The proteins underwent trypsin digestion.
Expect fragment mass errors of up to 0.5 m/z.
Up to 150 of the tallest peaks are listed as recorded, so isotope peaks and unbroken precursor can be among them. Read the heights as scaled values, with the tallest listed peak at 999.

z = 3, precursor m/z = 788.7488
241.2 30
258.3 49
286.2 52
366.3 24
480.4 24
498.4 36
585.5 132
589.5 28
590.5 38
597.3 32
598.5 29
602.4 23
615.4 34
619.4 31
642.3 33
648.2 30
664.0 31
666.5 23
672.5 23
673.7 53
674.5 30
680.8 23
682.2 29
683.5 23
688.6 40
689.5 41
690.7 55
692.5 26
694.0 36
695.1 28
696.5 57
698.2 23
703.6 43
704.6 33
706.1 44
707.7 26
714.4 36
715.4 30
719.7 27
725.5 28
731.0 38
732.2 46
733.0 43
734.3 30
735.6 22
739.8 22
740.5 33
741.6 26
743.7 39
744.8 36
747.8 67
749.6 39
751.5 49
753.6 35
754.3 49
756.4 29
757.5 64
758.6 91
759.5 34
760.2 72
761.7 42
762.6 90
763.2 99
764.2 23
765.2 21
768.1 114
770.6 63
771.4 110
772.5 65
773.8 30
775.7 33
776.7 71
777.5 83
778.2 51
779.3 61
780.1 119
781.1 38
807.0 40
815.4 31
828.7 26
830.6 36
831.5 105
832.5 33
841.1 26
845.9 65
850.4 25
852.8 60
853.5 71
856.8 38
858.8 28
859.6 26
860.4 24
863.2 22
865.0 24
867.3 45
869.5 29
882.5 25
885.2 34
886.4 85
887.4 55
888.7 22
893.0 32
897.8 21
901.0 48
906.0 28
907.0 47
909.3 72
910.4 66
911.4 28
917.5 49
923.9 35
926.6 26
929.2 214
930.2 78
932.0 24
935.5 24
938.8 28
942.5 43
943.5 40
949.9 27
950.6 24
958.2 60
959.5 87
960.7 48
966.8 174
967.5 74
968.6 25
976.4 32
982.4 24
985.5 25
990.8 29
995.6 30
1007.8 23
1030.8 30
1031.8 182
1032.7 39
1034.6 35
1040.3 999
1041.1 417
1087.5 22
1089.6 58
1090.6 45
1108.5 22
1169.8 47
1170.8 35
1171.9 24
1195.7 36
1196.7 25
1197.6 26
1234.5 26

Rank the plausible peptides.
WVFNTEAHPLPIQGANTVIEK - 99%

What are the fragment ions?
b2 = 286.2, y11++ = 585.5, b13-H2O++ = 758.6, b6 = 777.5, y8 or b15++ = 831.5, y9 = 959.5, y9 isotope = 960.7, y18++ = 966.8, b8 = 985.5, y19++ = 1040.3, b10 = 1195.7, b10 isotope = 1196.7

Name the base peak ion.
The ion at m/z 1040.3 is y19++, corresponding to the last 19 residues (FNTEAHPLPIQGANTVIEK), charge 2+.